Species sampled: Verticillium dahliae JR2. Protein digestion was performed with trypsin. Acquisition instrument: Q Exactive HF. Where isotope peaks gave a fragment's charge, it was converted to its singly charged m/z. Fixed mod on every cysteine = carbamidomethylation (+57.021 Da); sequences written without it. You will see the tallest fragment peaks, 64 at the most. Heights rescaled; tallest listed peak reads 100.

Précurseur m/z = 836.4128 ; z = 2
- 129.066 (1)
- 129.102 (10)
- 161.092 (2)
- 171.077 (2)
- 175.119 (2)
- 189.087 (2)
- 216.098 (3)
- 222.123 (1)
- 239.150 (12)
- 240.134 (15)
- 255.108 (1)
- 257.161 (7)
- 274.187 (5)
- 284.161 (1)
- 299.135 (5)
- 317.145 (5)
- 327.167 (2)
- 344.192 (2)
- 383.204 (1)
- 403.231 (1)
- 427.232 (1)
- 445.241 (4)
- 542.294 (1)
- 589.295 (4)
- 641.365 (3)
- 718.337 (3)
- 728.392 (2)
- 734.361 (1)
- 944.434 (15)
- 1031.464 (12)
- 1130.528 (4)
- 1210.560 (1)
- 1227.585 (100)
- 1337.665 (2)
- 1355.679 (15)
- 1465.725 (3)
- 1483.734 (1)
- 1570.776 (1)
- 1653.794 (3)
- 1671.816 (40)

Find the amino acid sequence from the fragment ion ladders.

The precursor ion at m/z 836.4128 carries charge 2+, so its neutral mass is 1670.811 Da.

y ladder, starting at 19.018 for water plus a proton, read from the C-terminus:
y1 175.119: +156.101 = R
y2 274.187: +99.068 = V
y3 403.231: +129.044 = E
y(n) 589.295: +186.064 = a gap that may be W, or A + D, or E + G (this step gives no order)
y(n) 718.337: +129.042 = E
y(n) 944.434: +226.097 = a gap that may be E + P (this step gives no order)
y(n) 1031.464: +87.030 = S
y(n) 1130.528: +99.064 = V
y(n) 1227.585: +97.057 = P
y(n) 1355.679: +128.094 = K
y(n) 1483.734: +128.055 = Q
y(n) 1570.776: +87.042 = S
From the last y ion to the intact peptide (MH+): 101.04 = T

b-ion ladder, read starting at the N-terminus, from a single proton (1.007):
b2 189.087: +188.080 = a gap that may be G + M, or S + T (this step gives no order)
b3 317.145: +128.058 = Q
b4 445.241: +128.096 = K
b5 542.294: +97.053 = P
b6 641.365: +99.071 = V
b7 728.392: +87.027 = S

Combined: TSQKPVS[gap 226.097]E[gap 186.064]EVR. These steps give only the mass of each gap.

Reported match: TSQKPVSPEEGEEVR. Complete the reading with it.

Gap 226.097 -> PE (226.095)
Gap 186.064 -> GE (186.064)
The whole peptide comes to 1670.811 Da, against 1670.811 measured.

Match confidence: high, 99%
Ions assigned:
m/z 1227.585: y11
m/z 1671.816: p
m/z 1355.679: y12
m/z 944.434: y8
m/z 1031.464: y9
m/z 257.161: y2-NH3
m/z 274.187: y2
m/z 299.135: b3-H2O
m/z 317.145: b3
m/z 1130.528: y10
m/z 589.295: y5
m/z 445.241: b4
m/z 1465.725: y13-H2O
m/z 216.098: internal SQ
m/z 641.365: b6
m/z 718.337: y6
m/z 189.087: b2
m/z 175.119: y1
m/z 344.192: internal SQK
m/z 728.392: b7
m/z 171.077: b2-H2O
m/z 1337.665: y12-H2O
m/z 161.092: a2
m/z 542.294: b5
m/z 1483.734: y13
m/z 403.231: y3
m/z 1210.560: y11-NH3
m/z 284.161: internal PVS
m/z 1570.776: y14
m/z 427.232: b4-H2O